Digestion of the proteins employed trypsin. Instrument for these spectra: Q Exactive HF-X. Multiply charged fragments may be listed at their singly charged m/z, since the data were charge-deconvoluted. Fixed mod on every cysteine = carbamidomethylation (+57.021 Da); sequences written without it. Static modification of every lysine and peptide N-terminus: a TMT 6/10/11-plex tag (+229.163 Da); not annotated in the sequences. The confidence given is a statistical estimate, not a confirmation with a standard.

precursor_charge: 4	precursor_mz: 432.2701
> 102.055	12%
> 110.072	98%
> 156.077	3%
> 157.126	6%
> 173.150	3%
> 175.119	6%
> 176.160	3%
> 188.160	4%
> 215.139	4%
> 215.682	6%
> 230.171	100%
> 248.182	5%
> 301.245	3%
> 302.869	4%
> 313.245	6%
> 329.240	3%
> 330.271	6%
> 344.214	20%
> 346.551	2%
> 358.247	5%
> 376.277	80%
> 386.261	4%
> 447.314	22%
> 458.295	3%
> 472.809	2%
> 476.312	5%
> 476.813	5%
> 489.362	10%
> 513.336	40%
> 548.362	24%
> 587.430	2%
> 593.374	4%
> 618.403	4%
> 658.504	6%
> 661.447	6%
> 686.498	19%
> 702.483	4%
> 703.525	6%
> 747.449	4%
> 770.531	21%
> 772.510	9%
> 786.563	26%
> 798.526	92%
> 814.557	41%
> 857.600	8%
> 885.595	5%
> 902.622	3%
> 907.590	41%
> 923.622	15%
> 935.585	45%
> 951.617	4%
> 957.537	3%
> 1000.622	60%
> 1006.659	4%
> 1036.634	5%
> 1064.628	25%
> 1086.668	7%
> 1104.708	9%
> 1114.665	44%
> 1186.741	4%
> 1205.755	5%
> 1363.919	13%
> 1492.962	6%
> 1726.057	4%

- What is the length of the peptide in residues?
  Peptide length = 9 residues.

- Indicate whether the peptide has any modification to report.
  Nope.

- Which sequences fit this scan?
  - KQGLDNVHK, almost certain, 99%

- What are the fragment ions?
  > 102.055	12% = unknown
> 110.072	98% = imm. H
> 156.077	3% = unknown
> 157.126	6% = unknown
> 173.150	3% = unknown
> 175.119	6% = unknown
> 176.160	3% = unknown
> 188.160	4% = unknown
> 215.139	4% = unknown
> 215.682	6% = unknown
> 230.171	100% = cleaved tag
> 248.182	5% = unknown
> 301.245	3% = unknown
> 302.869	4% = unknown
> 313.245	6% = unknown
> 329.240	3% = unknown
> 330.271	6% = unknown
> 344.214	20% = unknown
> 346.551	2% = unknown
> 358.247	5% = b2 2+
> 376.277	80% = y1
> 386.261	4% = unknown
> 447.314	22% = unknown
> 458.295	3% = unknown
> 472.809	2% = unknown
> 476.312	5% = unknown
> 476.813	5% = unknown
> 489.362	10% = unknown
> 513.336	40% = y2
> 548.362	24% = unknown
> 587.430	2% = b1
> 593.374	4% = unknown
> 618.403	4% = unknown
> 658.504	6% = unknown
> 661.447	6% = unknown
> 686.498	19% = unknown
> 702.483	4% = unknown
> 703.525	6% = unknown
> 747.449	4% = unknown
> 770.531	21% = unknown
> 772.510	9% = b3
> 786.563	26% = unknown
> 798.526	92% = unknown
> 814.557	41% = unknown
> 857.600	8% = a4
> 885.595	5% = b4
> 902.622	3% = unknown
> 907.590	41% = unknown
> 923.622	15% = unknown
> 935.585	45% = unknown
> 951.617	4% = unknown
> 957.537	3% = unknown
> 1000.622	60% = b5
> 1006.659	4% = unknown
> 1036.634	5% = unknown
> 1064.628	25% = unknown
> 1086.668	7% = a6
> 1104.708	9% = unknown
> 1114.665	44% = b6
> 1186.741	4% = unknown
> 1205.755	5% = unknown
> 1363.919	13% = unknown
> 1492.962	6% = unknown
> 1726.057	4% = precursor